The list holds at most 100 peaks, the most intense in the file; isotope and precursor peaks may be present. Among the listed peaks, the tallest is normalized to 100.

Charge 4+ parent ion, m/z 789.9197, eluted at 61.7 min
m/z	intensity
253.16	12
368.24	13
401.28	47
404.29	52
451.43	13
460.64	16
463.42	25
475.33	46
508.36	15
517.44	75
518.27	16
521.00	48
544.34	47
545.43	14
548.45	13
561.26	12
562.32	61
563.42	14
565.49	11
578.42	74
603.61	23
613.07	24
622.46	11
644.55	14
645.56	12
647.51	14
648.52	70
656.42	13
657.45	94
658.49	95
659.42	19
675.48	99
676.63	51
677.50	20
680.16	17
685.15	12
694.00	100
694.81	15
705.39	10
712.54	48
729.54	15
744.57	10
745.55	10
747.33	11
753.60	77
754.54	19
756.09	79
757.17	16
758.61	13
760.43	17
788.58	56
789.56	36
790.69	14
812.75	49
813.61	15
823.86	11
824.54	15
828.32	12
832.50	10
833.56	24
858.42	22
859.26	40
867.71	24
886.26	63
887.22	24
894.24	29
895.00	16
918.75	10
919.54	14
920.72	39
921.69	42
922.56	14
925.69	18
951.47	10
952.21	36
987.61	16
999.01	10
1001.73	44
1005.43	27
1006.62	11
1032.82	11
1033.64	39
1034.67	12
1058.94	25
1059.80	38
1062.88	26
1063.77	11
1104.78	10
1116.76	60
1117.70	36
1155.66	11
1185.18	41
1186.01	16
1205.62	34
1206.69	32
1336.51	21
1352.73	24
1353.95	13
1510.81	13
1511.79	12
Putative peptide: [iTRAQ8plex]-VASILHDDC[Carbamidomethyl]AFLSAFGDLSK[iTRAQ8plex]PER [99%]
Chemical formula: C126[13C]14H222N36[15N]2O42S
From protein: Endoplasmic reticulum resident protein 44 (Erp44, A6KJF6)
Residues: 181-203
Measured neutral mass: 3155.650 Da
Stretches of unproven order: G16-D17, E22-R23
Matched peaks: 401.28 is y_3+; 404.29 is b_1+; 463.42 is b_6++; 475.33 is b_2+; 517.44 is y_6++; 521.00 is b_7++; 544.34 is b_3-H2O+; 545.43 is b_3-H2O+ 13C; 562.32 is b_3+; 563.42 is b_3+ 13C; 578.42 is b_8++; 603.61 is y_8++; 657.45 is b_4-H2O+; 658.49 is b_9++; 675.48 is b_4+; 676.63 is b_4+ 13C; 694.00 is b_10++; 712.54 is y_10++; 756.09 is y_11++; 758.61 is b_11-H2O++; 812.75 is y_12++; 823.86 is b_12++; 833.56 is y_4+; 858.42 is b_13-H2O++; 867.71 is b_13++; 886.26 is y_13++; 920.72 is y_5+; 921.69 is y_14++; 925.69 is b_6+; 952.21 is b_21+++; 1001.73 is y_15++; 1033.64 is y_6+; 1034.67 is y_6+ 13C; 1058.94 is y_16++; 1062.88 is b_17++; 1116.76 is y_17++; 1155.66 is b_8+; 1185.18 is y_18++; 1205.62 is y_8+; 1206.69 is y_8+ 13C; 1352.73 is y_9+; 1510.81 is y_11+; 1511.79 is y_11+ 13C

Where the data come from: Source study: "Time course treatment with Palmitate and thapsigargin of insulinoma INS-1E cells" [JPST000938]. Biological source: Rattus rattus. The sample: material: INS-1E insulinoma cells; strain: INS-1E. Cleaved with trypsin. The instrument was LTQ Orbitrap Velos, and the fragmentation method was CID. The fragment scans are low resolution (about ±0.5 m/z).